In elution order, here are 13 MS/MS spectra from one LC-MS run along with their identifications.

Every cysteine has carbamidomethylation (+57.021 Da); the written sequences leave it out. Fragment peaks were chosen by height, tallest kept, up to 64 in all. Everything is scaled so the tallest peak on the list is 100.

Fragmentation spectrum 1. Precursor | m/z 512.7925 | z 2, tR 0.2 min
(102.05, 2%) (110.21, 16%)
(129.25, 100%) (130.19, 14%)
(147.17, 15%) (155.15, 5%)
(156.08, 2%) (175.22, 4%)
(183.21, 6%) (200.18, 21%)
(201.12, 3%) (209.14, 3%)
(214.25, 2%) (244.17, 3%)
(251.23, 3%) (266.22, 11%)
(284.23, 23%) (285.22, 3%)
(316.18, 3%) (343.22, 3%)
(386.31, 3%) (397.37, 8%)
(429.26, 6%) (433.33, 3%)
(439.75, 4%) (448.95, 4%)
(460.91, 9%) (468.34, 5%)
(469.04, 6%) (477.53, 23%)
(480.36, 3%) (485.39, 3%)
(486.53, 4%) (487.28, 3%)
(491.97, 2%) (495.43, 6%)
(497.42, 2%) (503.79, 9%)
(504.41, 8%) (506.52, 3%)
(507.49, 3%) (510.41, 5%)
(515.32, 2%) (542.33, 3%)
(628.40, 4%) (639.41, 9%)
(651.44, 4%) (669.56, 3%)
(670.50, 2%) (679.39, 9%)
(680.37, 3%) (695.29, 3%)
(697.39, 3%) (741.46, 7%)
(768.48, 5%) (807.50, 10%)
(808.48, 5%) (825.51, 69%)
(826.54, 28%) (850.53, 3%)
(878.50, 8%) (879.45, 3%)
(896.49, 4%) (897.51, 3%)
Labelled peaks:
147.17,y1
284.23,y2
397.37,y3
510.41,y4
639.41,y5
768.48,y6
825.51,y7
477.53,y8²⁺
200.18,b2
386.31,b4
515.32,b5
628.40,b6
741.46,b7
878.50,b8
129.25,y1-H2O
266.22,y2-H2O
807.50,y7-H2O
183.21,b2-NH3
487.28,a5
850.53,a8
503.79,precursor-H2O²⁺
110.21,imm H
826.54,y7 M+1
879.45,b8 M+1
Peptide matches: {"AKGEEIIHK": "99%"}

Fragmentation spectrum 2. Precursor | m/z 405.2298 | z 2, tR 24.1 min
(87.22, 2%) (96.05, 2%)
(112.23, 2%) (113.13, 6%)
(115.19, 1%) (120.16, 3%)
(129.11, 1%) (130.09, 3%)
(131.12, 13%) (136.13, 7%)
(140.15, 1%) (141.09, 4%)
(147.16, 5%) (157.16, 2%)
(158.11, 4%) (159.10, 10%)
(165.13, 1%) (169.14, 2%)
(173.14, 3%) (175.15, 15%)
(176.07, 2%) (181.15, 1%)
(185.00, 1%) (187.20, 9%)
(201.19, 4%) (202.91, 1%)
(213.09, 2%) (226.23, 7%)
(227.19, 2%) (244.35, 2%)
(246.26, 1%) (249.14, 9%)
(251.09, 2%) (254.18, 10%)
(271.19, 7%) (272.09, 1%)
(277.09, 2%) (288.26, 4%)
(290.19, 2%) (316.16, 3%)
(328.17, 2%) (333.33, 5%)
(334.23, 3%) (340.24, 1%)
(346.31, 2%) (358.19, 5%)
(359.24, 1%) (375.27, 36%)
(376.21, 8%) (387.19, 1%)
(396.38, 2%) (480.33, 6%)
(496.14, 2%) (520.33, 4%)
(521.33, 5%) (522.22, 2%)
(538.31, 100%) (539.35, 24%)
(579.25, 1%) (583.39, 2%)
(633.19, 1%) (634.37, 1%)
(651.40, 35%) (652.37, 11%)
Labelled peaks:
175.15,y1
288.26,y2
375.27,y3
538.31,y4
651.40,y5
159.10,b2
158.11,y1-NH3
271.19,y2-NH3
358.19,y3-NH3
520.33,y4-H2O
521.33,y4-NH3
141.09,b2-H2O
254.18,b3-H2O
131.12,a2
136.13,imm Y
359.24,y3-NH3 M+1
376.21,y3 M+1
539.35,y4 M+1
652.37,y5 M+1
Peptide matches: {"GTIYSLR": "99%"}

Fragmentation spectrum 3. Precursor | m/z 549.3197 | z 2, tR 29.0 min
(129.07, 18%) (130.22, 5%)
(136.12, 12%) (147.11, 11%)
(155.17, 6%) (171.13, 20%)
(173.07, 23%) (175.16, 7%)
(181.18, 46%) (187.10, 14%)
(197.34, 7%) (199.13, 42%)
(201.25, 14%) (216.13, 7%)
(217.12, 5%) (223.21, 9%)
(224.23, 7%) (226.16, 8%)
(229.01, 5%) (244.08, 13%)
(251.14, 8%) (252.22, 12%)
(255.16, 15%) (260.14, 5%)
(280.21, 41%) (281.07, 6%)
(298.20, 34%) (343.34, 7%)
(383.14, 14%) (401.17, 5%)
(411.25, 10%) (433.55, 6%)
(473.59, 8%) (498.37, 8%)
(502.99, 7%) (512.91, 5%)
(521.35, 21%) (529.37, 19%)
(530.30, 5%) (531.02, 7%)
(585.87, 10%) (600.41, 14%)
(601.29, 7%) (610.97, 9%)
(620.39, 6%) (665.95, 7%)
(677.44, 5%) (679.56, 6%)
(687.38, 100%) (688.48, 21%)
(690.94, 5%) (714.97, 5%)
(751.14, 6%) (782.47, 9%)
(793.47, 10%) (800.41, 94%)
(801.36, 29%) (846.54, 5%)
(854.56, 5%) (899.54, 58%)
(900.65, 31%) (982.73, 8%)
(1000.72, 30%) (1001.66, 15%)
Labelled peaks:
175.16,y1
343.34,y3
529.37,y5
600.41,y6
687.38,y7
800.41,y8
899.54,y9
1000.72,y10
199.13,b2
298.20,b3
411.25,b4
498.37,b5
255.16,y2-NH3
782.47,y8-H2O
181.18,b2-H2O
280.21,b3-H2O
171.13,a2
530.30,y5 M+1
601.29,y6 M+1
688.48,y7 M+1
801.36,y8 M+1
900.65,y9 M+1
1001.66,y10 M+1
Peptide matches: {"PTVISASVAPR": "99%"}

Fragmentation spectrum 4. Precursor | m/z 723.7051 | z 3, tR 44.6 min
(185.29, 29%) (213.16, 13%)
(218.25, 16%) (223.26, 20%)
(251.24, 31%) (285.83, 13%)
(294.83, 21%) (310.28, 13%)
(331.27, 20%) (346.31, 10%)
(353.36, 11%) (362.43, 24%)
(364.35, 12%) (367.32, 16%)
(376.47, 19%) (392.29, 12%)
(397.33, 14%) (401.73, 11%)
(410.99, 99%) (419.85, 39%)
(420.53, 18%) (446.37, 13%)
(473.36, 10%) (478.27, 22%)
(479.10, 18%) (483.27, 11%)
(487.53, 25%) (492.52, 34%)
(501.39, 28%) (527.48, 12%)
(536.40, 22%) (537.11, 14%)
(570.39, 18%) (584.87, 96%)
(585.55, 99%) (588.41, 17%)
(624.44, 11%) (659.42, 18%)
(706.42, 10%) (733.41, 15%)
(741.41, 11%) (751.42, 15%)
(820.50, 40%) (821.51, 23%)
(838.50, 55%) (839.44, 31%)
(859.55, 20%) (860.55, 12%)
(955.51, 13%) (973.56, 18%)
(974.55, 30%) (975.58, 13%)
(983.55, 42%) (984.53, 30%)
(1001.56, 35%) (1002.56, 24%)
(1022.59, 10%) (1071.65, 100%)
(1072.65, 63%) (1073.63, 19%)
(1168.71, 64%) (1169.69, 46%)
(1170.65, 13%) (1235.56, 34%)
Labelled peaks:
218.25,y2
331.27,y3
446.37,y4
659.42,y6
859.55,y8
974.55,y9
1071.65,y10
536.40,y10²⁺
1168.71,y11
584.87,y11²⁺
251.24,b2
364.35,b3
501.39,b4
588.41,b5
294.83,b5²⁺
751.42,b6
376.47,b6²⁺
838.50,b7
419.85,b7²⁺
1001.56,b8
346.31,b3-H2O
483.27,b4-H2O
570.39,b5-H2O
733.41,b6-H2O
820.50,b7-H2O
983.55,b8-H2O
223.26,a2
473.36,a4
973.56,a8
527.48,y10-H2O²⁺ or y5-H2O
821.51,b7-H2O M+1
839.44,b7 M+1
860.55,y8 M+1
975.58,y9 M+1
984.53,b8-H2O M+1
1002.56,b8 M+1
1072.65,y10 M+1
1169.69,y11 M+1
Peptide matches: {"HILHSYSYPPDSINVDLAK": "99%"}

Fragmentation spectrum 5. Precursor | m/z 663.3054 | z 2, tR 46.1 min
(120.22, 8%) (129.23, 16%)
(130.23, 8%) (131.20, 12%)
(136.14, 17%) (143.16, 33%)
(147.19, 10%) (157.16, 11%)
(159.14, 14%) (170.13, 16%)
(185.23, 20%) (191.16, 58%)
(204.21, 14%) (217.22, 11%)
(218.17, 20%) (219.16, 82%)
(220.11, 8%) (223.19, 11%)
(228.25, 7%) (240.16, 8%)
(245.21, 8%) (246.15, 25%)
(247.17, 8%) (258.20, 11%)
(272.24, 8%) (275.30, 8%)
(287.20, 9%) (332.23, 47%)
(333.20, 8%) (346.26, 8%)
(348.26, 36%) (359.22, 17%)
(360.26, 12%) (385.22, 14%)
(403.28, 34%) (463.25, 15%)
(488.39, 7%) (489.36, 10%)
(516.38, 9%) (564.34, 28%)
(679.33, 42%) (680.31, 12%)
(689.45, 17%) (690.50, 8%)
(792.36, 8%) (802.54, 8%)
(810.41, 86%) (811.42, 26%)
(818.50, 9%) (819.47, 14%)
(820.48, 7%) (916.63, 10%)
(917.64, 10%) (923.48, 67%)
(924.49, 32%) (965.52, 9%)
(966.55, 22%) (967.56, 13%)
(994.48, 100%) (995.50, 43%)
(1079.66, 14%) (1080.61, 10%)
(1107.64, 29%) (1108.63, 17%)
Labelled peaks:
147.19,y1
204.21,y2
348.26,y4
463.25,y5
564.34,y6
679.33,y7
810.41,y8
923.48,y9
994.48,y10
1107.64,y11
219.16,b2
332.23,b3
403.28,b4
516.38,b5
129.23,y1-H2O
792.36,y8-H2O
385.22,b4-H2O
191.16,a2
488.39,a5
680.31,y7 M+1
811.42,y8 M+1
924.49,y9 M+1
995.50,y10 M+1
1108.63,y11 M+1
Peptide matches: {"SMIALMDTDGSGK": "99%"}

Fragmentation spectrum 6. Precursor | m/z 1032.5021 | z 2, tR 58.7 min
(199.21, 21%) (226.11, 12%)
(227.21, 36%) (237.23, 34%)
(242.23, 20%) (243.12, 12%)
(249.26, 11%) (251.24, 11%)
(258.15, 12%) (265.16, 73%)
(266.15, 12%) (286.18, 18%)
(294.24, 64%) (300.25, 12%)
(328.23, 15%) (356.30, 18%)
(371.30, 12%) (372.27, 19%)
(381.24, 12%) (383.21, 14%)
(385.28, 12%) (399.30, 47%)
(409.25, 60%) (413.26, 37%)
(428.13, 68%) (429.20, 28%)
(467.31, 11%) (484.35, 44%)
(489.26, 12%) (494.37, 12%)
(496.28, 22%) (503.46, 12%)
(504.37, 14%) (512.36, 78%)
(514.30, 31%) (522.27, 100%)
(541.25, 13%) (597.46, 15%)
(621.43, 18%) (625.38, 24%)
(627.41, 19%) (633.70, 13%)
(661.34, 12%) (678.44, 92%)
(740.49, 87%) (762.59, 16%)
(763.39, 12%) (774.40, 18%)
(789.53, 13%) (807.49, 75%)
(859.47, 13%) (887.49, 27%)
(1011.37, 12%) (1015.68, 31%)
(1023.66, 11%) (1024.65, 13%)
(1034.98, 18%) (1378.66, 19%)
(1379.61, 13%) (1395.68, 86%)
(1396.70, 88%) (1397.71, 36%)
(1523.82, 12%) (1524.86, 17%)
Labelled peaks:
503.46,y4
1395.68,y12
1523.82,y13
762.59,y13²⁺
265.16,b2
428.13,b3
541.25,b4
242.23,y2-H2O
356.30,y3-H2O
1378.66,y12-NH3
237.23,a2
1023.66,precursor-H2O²⁺
1379.61,y12-NH3 M+1
1396.70,y12 M+1
Peptide matches: {"TYYLKPSNMNAFMENLK": "90%"}

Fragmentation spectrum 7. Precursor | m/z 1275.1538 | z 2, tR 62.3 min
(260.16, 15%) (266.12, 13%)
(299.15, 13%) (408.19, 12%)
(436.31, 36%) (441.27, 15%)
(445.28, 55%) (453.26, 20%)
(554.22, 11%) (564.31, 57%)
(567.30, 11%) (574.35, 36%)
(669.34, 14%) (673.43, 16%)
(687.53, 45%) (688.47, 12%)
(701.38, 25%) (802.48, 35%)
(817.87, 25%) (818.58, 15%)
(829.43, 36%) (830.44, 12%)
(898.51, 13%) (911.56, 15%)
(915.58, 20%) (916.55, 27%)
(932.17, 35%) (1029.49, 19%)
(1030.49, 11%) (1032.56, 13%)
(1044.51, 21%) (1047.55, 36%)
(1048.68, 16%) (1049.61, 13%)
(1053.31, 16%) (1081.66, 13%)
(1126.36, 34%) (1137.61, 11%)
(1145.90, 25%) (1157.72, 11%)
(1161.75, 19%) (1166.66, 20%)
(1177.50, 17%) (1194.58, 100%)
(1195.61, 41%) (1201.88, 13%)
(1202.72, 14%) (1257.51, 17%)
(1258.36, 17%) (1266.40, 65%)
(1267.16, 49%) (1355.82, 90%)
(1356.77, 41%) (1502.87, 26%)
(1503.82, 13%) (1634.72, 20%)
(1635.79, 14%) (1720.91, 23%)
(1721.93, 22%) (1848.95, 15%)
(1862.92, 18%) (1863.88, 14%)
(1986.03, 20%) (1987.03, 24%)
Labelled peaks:
260.16,y2
445.28,y4
574.35,y5
687.53,y6
802.48,y7
915.58,y8
1044.51,y9
1157.72,y10
1355.82,y12
1502.87,y13
1720.91,y15
1848.95,y16
1986.03,y17
1126.36,y19²⁺
1161.75,y20²⁺
299.15,b3
436.31,b4
564.31,b5
701.38,b6
829.43,b7
916.55,b8
1047.55,b9
1194.58,b10
1634.72,b14
1862.92,b16
932.17,b16²⁺
1081.66,b19²⁺
1029.49,b9-H2O
1177.50,b10-NH3
408.19,a4
673.43,a6
1166.66,a10
669.34,y6-H2O or y12-H2O²⁺
817.87,b14²⁺ or y14²⁺
898.51,b8-H2O or y8-NH3
1266.40,precursor-H2O²⁺
688.47,y6 M+1
830.44,b7 M+1
1048.68,b9 M+1
1195.61,b10 M+1
1356.77,y12 M+1
1503.82,y13 M+1
1635.79,b14 M+1
1721.93,y15 M+1
1863.88,b16 M+1
1987.03,y17 M+1
Peptide matches: {"NLAHQHQSMFPTLEIDIEGQLK": "90%"}

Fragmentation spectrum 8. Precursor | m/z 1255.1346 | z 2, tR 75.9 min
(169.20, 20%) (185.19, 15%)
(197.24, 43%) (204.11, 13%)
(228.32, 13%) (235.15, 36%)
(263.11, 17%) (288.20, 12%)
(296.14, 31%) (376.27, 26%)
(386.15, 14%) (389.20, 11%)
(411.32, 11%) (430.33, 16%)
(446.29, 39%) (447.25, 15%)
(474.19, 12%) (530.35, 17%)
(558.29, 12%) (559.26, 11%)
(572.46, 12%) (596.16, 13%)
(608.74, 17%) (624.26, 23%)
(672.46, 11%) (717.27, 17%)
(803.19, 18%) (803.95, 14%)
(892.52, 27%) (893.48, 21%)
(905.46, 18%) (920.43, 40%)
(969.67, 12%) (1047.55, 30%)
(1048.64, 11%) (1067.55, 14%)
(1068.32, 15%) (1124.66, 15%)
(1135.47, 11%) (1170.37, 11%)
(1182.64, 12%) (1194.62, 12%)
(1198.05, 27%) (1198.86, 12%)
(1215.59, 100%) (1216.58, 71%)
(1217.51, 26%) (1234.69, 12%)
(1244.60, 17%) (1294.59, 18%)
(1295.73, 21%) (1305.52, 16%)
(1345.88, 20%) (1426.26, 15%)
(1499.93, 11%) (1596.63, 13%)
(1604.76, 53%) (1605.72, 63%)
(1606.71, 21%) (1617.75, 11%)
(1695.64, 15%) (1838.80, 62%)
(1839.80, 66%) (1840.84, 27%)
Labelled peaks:
446.29,y4
892.52,y8
1215.59,y11
1604.76,y14
803.19,y14²⁺
1838.80,y16
920.43,y16²⁺
969.67,y17²⁺
1067.55,y19²⁺
263.11,b2
376.27,b3
905.46,b8
1294.59,b11
1617.75,b14
235.15,a2
447.25,y4 M+1
1216.58,y11 M+1
1605.72,y14 M+1
1839.80,y16 M+1
Peptide matches: {"DFLPVVPHPYEPPEPSFDTVAR": "90%"}

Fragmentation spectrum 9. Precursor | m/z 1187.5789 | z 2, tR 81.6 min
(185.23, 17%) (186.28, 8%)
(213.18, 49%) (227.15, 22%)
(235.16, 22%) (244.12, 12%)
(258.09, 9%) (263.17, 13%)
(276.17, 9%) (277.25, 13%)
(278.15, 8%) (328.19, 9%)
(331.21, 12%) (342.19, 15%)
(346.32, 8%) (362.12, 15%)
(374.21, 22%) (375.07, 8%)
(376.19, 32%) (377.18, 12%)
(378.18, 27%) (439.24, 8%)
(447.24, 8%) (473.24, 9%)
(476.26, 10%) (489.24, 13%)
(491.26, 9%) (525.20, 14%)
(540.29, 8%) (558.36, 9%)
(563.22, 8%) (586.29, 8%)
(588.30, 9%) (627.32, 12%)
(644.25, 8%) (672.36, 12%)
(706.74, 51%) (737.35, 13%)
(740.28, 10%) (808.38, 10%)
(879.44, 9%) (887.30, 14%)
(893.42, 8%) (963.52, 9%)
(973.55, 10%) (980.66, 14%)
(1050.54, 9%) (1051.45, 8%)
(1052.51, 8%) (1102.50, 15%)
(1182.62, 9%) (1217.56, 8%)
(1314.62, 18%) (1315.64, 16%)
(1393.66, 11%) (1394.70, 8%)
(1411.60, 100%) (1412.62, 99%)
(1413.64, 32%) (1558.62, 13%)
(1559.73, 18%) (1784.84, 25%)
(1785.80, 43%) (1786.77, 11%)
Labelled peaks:
362.12,y3
525.20,y4
672.36,y5
973.55,y8
1102.50,y9
1217.56,y10
1314.62,y11
1411.60,y12
706.74,y12²⁺
1558.62,y13
1784.84,y15
893.42,y15²⁺
213.18,b2
376.19,b3
963.52,b8
258.09,y2-NH3
1393.66,y12-H2O
185.23,a2
447.24,a4
377.18,b3 M+1
1315.64,y11 M+1
1412.62,y12 M+1
Peptide matches: {"VLYVDPEFPPDETSLFYSQK": "99%"}

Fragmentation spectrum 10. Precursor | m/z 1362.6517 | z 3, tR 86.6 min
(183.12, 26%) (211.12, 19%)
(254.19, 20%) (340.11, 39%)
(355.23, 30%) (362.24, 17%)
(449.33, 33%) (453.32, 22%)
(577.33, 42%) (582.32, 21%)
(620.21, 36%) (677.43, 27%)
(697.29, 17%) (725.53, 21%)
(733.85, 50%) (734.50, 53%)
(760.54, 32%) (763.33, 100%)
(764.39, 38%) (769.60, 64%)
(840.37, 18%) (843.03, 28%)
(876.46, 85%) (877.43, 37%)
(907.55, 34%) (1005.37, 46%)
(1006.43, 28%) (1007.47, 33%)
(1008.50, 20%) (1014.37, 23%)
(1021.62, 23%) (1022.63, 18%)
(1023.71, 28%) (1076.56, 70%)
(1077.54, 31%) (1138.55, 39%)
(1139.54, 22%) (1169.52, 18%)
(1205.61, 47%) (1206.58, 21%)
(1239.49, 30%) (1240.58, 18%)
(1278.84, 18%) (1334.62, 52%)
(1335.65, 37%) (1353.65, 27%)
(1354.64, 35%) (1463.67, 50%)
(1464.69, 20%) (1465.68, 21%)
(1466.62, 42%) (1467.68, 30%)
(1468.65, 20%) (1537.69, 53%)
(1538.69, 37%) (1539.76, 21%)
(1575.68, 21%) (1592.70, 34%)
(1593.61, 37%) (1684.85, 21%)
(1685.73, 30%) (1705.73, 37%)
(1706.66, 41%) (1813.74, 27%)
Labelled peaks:
362.24,y4
449.33,y5
577.33,y6
763.33,y8
876.46,y9
1005.37,y10
1076.56,y11
1205.61,y12
1334.62,y13
1463.67,y14
1592.70,y15
1705.73,y16
254.19,b2
355.23,b3
1007.47,b10
1138.55,b11
1239.49,b12
1353.65,b13
677.43,b13²⁺
1466.62,b14
733.85,b14²⁺
1537.69,b15
769.60,b15²⁺
1684.85,b16
843.03,b16²⁺
1813.74,b17
907.55,b17²⁺
1021.62,b19²⁺
1575.68,y15-NH3
1465.68,y27-H2O²⁺
620.21,b12²⁺ or b6
877.43,y9 M+1
1006.43,y10 M+1
1008.50,b10 M+1
1077.54,y11 M+1
1139.54,b11 M+1
1206.58,y12 M+1
1240.58,b12 M+1
1335.65,y13 M+1
1464.69,y14 M+1
1467.68,b14 M+1
1538.69,b15 M+1
1593.61,y15 M+1
1706.66,y16 M+1
Peptide matches: {"RPTPPASGNEMTNLAFELDPLELEEEEAELGEQSGSAK": "90%"}

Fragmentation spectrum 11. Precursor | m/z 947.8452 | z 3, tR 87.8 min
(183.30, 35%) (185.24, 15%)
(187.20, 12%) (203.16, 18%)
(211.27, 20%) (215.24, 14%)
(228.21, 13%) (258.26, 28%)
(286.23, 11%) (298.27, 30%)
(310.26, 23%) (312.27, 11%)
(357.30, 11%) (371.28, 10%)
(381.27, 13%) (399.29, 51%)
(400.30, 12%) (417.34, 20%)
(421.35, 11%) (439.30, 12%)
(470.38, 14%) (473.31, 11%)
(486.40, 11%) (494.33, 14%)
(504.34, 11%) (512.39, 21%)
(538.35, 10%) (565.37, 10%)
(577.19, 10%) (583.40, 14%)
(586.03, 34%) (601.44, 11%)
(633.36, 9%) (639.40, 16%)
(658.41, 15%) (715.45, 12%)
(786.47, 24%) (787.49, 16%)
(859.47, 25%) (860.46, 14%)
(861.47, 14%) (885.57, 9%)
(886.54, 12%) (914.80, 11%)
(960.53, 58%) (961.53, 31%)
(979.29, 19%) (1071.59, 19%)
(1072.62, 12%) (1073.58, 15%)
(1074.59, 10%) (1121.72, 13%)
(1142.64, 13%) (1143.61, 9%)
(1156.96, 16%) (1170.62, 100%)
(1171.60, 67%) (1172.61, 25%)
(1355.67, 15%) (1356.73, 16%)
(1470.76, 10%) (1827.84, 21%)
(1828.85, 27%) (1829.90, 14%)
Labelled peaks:
310.26,y2
439.30,y3
538.35,y4
639.40,y5
859.47,y7
960.53,y8
1073.58,y9
1170.62,y10
586.03,y10²⁺
1355.67,y13
1470.76,y14
1827.84,y17
914.80,y17²⁺
1156.96,y21²⁺
203.16,b2
417.34,b4
601.44,b6
886.54,b8
185.24,b2-H2O
298.27,b3-H2O
399.29,b4-H2O
512.39,b5-H2O
583.40,b6-H2O
421.35,y3-H2O or y7-H2O²⁺
400.30,b4-H2O M+1
860.46,y7 M+1
961.53,y8 M+1
1074.59,y9 M+1
1171.60,y10 M+1
1356.73,y13 M+1
1828.85,y17 M+1
Peptide matches: {"TTITIAWVKPLFDGGAPITGYTVEYK": "99%"}

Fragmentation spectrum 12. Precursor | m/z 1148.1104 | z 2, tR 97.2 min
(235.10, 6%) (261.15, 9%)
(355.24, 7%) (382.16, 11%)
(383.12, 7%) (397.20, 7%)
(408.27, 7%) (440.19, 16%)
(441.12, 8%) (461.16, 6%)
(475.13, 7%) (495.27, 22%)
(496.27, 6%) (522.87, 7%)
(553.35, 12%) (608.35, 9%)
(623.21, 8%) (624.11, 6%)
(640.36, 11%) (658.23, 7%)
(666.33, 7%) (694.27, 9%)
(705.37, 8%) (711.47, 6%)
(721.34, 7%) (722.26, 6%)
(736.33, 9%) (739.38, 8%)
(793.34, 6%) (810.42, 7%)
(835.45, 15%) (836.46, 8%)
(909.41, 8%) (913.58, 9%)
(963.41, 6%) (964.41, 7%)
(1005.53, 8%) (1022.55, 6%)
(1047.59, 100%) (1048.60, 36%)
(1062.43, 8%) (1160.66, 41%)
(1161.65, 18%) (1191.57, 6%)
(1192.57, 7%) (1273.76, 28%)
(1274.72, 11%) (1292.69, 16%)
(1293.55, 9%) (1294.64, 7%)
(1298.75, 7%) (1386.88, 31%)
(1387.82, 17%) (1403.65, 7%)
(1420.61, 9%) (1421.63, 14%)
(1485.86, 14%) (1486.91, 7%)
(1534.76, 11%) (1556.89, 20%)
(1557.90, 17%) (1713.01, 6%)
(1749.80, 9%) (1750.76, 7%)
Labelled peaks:
261.15,y3
408.27,y4
495.27,y5
608.35,y6
736.33,y7
835.45,y8
1047.59,y10
1160.66,y11
1273.76,y12
1386.88,y13
694.27,y13²⁺
1485.86,y14
1556.89,y15
1713.01,y17
235.10,b2
382.16,b3
640.36,b6
739.38,b7
810.42,b8
909.41,b9
1022.55,b10
623.21,b6-NH3
721.34,b7-H2O
793.34,b8-NH3
1005.53,b10-NH3
711.47,a7
496.27,y5 M+1
836.46,y8 M+1
1048.60,y10 M+1
1161.65,y11 M+1
1274.72,y12 M+1
1387.82,y13 M+1
1486.91,y14 M+1
1557.90,y15 M+1
Peptide matches: {"M(+15.99)SFSNGVAVLIIPDVQISFGGK": "99%"}

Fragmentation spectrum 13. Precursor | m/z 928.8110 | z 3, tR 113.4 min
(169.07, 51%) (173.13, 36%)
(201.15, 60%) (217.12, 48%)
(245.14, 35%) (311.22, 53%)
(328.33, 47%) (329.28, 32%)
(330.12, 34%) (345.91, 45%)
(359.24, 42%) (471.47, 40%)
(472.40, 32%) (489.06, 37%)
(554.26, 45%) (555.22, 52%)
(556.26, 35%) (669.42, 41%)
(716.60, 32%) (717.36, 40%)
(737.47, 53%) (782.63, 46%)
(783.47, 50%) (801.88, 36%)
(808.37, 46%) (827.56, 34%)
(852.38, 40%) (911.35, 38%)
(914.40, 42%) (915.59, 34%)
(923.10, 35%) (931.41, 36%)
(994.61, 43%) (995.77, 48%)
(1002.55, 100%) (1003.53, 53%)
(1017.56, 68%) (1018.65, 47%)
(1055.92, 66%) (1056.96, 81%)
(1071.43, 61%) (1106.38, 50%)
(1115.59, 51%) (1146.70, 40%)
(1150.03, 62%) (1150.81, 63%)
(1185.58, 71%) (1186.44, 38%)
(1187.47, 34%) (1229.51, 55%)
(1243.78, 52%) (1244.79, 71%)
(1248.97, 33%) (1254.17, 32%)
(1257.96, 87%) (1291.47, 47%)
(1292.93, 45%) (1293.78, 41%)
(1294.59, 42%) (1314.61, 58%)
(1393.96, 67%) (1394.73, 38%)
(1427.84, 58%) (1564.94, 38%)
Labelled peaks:
359.24,y3
1002.55,y9
1115.59,y10
1243.78,y12
1314.61,y13
1427.84,y14
1564.94,y15
914.40,y17²⁺
1106.38,y21²⁺
1150.03,y22²⁺
1185.58,y23²⁺
1292.93,y26²⁺
201.15,b2
311.22,b4-H2O
173.13,a2
923.10,precursor-H2O³⁺
1003.53,y9 M+1
Peptide matches: {"EAAGSASAAELVYHLAGALGTELQDLAR": "99%"}

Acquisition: This one is from Homo sapiens. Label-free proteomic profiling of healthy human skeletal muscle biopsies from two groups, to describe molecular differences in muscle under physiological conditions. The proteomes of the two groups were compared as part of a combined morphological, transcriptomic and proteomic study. Experimental condition: material: skeletal muscle biopsy; clinical group: healthy (no neuromuscular disorder); extract: whole tissue protein lysate, tryptic digest. The digestion used trypsin. The peptide ions were fragmented by HCD; the mass spectrometer was Orbitrap Fusion Lumos. Fragments were measured at unit resolution, so match them within 0.5 m/z.